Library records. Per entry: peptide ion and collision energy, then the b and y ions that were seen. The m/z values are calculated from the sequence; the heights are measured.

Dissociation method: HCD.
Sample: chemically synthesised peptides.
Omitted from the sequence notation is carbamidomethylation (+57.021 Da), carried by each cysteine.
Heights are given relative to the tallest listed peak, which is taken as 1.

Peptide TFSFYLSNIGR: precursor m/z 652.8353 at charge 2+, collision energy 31
#1 175.119:0.18 (y1)
#2 232.140:0.15 (y2)
#3 249.123:0.60 (b2)
#4 336.155:0.21 (b3)
#5 345.224:0.06 (y3)
#6 459.267:0.11 (y4)
#7 483.224:0.02 (b4)
#8 546.299:0.62 (y5)
#9 646.287:0.01 (b5)
#10 659.383:0.66 (y6)
#11 759.371:0.01 (b6)
#12 822.447:0.67 (y7)
#13 846.403:0.01 (b7)
#14 969.515:0.33 (y8)
#15 1056.547:1.00 (y9)
#16 1203.616:0.02 (y10)

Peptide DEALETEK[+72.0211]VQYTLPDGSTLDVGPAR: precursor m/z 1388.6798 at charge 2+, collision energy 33
#1 175.119:0.07 (y1)
#2 245.077:0.11 (b2)
#3 316.114:0.22 (b3)
#4 343.209:0.06 (y3)
#5 400.230:0.28 (y4)
#6 429.198:0.06 (b4)
#7 499.299:0.39 (y5)
#8 558.241:0.07 (b5)
#9 614.326:0.09 (y6)
#10 659.288:0.06 (b6)
#11 788.331:0.03 (b7)
#12 828.457:0.05 (y8)
#13 972.511:0.38 (y10)
#14 988.447:0.14 (b8)
#15 1087.515:0.12 (b9)
#16 1087.538:0.12 (y11)
#17 1184.591:1.00 (y12)
#18 1297.675:0.20 (y13)
#19 1398.722:0.29 (y14)
#20 1561.786:0.17 (y15)
#21 1689.822:0.15 (b14)
#22 1689.844:0.15 (y16)
#23 1788.913:0.08 (y17)

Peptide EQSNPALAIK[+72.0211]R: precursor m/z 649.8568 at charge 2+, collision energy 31
#1 175.119:0.23 (y1)
#2 258.108:0.14 (b2)
#3 336.724:0.01 (y5^2+)
#4 345.140:0.03 (b3)
#5 375.235:0.14 (y2)
#6 420.769:0.14 (y7^2+)
#7 459.183:0.03 (b4)
#8 488.319:0.13 (y3)
#9 521.306:0.01 (y9^2+)
#10 556.236:0.01 (b5)
#11 559.356:0.43 (y4)
#12 627.273:0.01 (b6)
#13 672.440:0.32 (y5)
#14 740.357:0.01 (b7)
#15 743.477:0.14 (y6)
#16 840.530:1.00 (y7)
#17 924.479:0.01 (b9)
#18 954.573:0.13 (y8)
#19 1041.605:0.39 (y9)
#20 1124.595:0.01 (b10)